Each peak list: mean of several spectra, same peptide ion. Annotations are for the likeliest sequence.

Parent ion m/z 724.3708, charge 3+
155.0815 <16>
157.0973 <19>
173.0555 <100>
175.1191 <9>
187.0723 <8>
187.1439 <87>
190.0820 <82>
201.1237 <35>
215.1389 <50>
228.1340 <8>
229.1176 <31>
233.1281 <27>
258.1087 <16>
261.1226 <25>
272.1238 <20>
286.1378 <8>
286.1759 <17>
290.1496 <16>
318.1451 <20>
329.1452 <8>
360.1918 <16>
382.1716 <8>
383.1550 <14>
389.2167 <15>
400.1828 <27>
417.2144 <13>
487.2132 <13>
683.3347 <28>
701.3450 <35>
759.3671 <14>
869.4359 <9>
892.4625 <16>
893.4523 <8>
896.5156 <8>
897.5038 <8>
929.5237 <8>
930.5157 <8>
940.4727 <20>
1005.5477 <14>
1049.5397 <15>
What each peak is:
- 190.0820: y_2 +GN
- 215.1389: b_2 +TI
- 286.1759: b_3 +A
- 701.3450: b_7
- 869.4359: b_9 +PA
- 940.4727: b_10 +A
- 173.0555: y_2-17
- 286.1378: y_3-17
- 400.1828: y_4-18
- 683.3347: b_7-18
- 187.1439: a_2
- 155.0815: internal GP
- 157.0973: internal GV
- 201.1237: internal DL-28
- 228.1340: internal VQ
- 229.1176: internal DL
- 233.1281: internal PY-28
- 261.1226: internal PY
- 272.1238: internal GVD
- 318.1451: internal GPY
- 360.1918: internal PYV
- 417.2144: internal GPYV
Possible peptides: {"TIATENAPAAIGPYVQGVDLGN": "90%"}
Monoisotopic mass: 2170.0906 Da | Matched intensity: 77% | Residues the ladder does not order: T1-I2, T4-A7, P8-A9, I11-L20, G21-N22

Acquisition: Sample source (organism): Escherichia coli. The fragmentation method was HCD.